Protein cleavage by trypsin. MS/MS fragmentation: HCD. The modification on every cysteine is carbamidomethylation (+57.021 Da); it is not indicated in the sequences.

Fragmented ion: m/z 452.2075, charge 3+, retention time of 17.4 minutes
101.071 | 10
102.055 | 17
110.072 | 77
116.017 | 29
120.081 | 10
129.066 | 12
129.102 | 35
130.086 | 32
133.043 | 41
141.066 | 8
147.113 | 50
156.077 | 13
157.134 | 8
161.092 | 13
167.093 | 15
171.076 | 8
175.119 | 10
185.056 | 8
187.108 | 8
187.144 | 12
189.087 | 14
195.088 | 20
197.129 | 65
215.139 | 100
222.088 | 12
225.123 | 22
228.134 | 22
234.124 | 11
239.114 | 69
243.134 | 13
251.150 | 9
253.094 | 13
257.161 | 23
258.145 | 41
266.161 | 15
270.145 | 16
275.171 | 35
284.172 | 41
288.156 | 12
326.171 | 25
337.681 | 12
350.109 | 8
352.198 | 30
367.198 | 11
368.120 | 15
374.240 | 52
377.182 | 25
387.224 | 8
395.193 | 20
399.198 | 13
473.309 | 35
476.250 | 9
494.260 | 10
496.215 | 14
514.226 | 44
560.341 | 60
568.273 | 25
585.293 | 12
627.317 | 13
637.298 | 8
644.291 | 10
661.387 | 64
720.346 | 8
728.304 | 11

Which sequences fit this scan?
#1 THLTDCLDDHK (confidence 99%)

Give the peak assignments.
imm H (110.072); y1-H2O (129.102); y1-NH3 (130.086); imm C(cam) (133.043); y1 (147.113); b2 (239.114); y2-H2O (266.161); y2 (284.172); b3 (352.198); DDH internal (368.120); y3 (399.198); y4-H2O (496.215); y4 (514.226); b5 (568.273); b6 (728.304)
Apparently also in the isolation window: ELTSVVQK, charge 2, m/z 452.26; its peaks: b2 (243.134); y2 (275.171); y3 (374.240); y4 (473.309); y5 (560.341); y6 (661.387)